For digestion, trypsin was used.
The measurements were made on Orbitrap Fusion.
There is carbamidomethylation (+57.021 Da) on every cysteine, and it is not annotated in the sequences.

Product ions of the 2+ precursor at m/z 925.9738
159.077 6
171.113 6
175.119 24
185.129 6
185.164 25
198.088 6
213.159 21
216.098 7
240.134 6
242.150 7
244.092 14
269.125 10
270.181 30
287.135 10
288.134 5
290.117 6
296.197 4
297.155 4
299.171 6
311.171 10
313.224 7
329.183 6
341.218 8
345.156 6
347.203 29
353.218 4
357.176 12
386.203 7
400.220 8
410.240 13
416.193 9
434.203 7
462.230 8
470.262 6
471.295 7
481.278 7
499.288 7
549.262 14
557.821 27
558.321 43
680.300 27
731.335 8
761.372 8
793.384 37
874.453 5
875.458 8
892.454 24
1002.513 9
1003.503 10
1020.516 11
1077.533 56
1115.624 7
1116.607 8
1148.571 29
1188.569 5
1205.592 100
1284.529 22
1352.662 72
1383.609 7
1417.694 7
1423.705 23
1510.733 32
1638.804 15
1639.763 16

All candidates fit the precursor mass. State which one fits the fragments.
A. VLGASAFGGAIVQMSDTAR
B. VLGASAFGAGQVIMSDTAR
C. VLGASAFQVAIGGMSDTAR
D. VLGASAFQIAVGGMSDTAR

Candidate B, VLGASAFGAGQVIMSDTAR. Matched b and y ion counts: 16 for A, 18 for B, 15 for C and 15 for D.

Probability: 0.99
Peak identities:
171.113 int. LG
175.119 y1
185.164 a2
198.088 int. GAS-H2O
213.159 b2
216.098 int. GAS
242.150 int. LGA
270.181 b3
287.135 int. GASA
313.224 a4
329.183 int. LGAS
341.218 b4
347.203 y3
410.240 b5-H2O
462.230 y4
471.295 a6
481.278 b6-H2O
499.288 b6
549.262 y5
680.300 y6
793.384 y7
892.454 y8
1020.516 y9
1077.533 y10
1148.571 y11
1188.569 y12-NH3
1205.592 y12
1352.662 y13
1423.705 y14
1510.733 y15
Probable second peptide in the scan: TGMAADDALQLMVNQNR [z=2] - b2 159.077, b3 290.117, y6 761.372, y7 874.453, y8 1002.513